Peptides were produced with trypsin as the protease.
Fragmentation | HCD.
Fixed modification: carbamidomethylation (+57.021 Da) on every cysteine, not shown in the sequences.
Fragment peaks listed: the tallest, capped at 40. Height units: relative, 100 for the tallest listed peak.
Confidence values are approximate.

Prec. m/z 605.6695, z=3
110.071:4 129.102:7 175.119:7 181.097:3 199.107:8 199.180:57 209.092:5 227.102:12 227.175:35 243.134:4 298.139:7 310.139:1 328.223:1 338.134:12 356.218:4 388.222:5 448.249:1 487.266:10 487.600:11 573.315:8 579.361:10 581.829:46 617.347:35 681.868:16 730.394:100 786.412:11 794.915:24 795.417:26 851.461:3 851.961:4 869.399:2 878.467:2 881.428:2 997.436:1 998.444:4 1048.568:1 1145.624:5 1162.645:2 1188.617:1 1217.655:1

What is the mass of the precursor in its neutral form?
The m/z less the proton mass (1.00728), all multiplied by 3, is 1813.987 Da.

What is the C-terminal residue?
R = arginine.

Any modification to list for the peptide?
Negative.

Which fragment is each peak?
175.119,y1
199.107,int. EP-CO
199.180,a2
209.092,int. EP-H2O
227.102,int. EP
227.175,b2
243.134,int. LE
298.139,int. PEA
328.223,a3
356.218,b3
448.249,y7++
487.266,y13+++
487.600,y13+++ M+1
573.315,y10-NH3++
579.361,y5
581.829,y10++
617.347,y11++
681.868,y12++
730.394,y13++
794.915,y14++
795.417,y14++ M+1
851.461,y15++
851.961,y15++ M+1
878.467,y7-NH3
1048.568,y9-NH3
1145.624,y10-NH3
1162.645,y10

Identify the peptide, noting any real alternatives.
  LLEPEAPGLCRPPLPR - very high